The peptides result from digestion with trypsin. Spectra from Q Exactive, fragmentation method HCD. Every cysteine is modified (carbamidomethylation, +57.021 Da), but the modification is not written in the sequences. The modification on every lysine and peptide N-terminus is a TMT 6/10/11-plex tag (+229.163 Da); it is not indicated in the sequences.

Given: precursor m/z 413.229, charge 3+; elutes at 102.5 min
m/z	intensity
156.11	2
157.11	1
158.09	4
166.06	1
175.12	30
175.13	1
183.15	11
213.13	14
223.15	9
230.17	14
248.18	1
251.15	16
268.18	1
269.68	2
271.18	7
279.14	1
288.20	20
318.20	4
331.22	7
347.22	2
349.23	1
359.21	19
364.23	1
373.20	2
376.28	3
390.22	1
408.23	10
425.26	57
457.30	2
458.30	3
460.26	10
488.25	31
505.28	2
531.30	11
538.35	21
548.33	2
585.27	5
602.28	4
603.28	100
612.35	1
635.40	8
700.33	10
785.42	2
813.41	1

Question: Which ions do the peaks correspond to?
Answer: 175.12 is y1 +R | 288.20 is y2 +L | 425.26 is y3 +H | 213.13 is y3 2+ | 538.35 is y4 +I | 269.68 is y4 2+ | 635.40 is y5 +P | 318.20 is y5 2+ | 359.21 is b1 +E | 488.25 is b2 +E | 603.28 is b3 +D | 700.33 is b4 +P | 813.41 is b5 +I | 157.11 is y1-H2O | 158.09 is y1-NH3 | 271.18 is y2-NH3 | 408.23 is y3-NH3 | 585.27 is b3-H2O | 331.22 is a1 | 460.26 is a2 | 785.42 is a5 | 223.15 is int. IH-CO | 251.15 is int. IH | 364.23 is int. IHL | 230.17 is tag ion

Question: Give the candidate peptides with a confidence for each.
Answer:
1. EEDPIHLR (secure, 99%)

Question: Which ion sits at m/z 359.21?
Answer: m/z 359.21 is assigned as b1, that is, the first residue (E), charge 1+.

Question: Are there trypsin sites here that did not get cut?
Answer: Zero.

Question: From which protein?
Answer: Low affinity immunoglobulin gamma Fc region receptor III-B (FCGR3B, O75015), residues 120 to 127; number of other genes with the same peptide: 1.